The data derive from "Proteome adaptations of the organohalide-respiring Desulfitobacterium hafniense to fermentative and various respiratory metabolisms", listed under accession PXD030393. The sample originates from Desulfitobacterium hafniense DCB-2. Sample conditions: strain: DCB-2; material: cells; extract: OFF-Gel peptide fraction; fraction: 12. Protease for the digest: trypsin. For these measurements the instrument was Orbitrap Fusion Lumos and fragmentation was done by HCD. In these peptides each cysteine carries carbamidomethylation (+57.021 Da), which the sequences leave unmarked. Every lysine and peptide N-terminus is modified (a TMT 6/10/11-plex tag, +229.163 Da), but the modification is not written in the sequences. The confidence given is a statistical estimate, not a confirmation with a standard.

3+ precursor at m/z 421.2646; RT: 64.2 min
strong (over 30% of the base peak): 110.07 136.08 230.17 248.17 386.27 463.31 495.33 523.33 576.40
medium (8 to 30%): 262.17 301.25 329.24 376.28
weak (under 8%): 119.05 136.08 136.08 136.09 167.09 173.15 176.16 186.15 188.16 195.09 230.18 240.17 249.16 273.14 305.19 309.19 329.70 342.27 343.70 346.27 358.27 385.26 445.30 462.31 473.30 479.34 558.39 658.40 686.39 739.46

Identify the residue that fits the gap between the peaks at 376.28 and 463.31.
Gap of 87.03 observed, consistent with residue mass 87.03 for serine (S).

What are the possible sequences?
- VGHYLSK	0.99

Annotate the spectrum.
110.07 (imm(H)) | 136.08 (imm(Y)) | 167.09 (int. GH-CO) | 195.09 (int. GH) | 230.17 (tag ion) | 262.17 (b3++) | 301.25 (a1) | 329.24 (b1) | 343.70 (b4++) | 358.27 (a2) | 376.28 (y1) | 386.27 (b2) | 445.30 (y2-H2O) | 463.31 (y2) | 495.33 (a3) | 523.33 (b3) | 558.39 (y3-H2O) | 576.40 (y3) | 658.40 (a4) | 686.39 (b4) | 739.46 (y4)

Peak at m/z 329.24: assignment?
The annotation at m/z 329.24 is b1, which stands for the first residue (V), charge 1+.